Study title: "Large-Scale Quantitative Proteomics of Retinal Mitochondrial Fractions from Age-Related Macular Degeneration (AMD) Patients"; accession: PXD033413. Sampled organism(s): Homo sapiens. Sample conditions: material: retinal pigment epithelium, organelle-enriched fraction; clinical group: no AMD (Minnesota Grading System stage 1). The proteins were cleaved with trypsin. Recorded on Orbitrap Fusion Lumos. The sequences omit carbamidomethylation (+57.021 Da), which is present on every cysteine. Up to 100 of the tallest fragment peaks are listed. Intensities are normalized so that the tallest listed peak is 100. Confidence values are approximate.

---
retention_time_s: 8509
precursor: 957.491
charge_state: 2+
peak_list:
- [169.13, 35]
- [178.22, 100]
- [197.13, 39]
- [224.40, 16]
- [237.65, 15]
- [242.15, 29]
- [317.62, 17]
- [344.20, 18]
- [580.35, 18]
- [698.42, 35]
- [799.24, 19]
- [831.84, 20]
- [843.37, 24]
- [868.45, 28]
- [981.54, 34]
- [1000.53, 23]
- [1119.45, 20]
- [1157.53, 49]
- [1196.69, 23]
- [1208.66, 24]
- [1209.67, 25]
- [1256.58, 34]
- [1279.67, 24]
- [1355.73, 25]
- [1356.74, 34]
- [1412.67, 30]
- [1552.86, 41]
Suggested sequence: AAVLFGVVNTVACLDHLD (0.90)
Modifications: only the fixed ones
Formula: C85H136N22O26S
Theoretical neutral mass: 1912.9717 Da
Share of listed intensity explained: 21%
Bond coverage: 5 of 17
Observed mass: 1912.967 Da
Residues the ladder does not order: A1-V3, L4-F5, G6-V7, N9-V11, A12-D18
Assignments: 843.37 [y7]; 1157.53 [y10]; 1256.58 [y11]; 1412.67 [y13]; 242.15 [b3]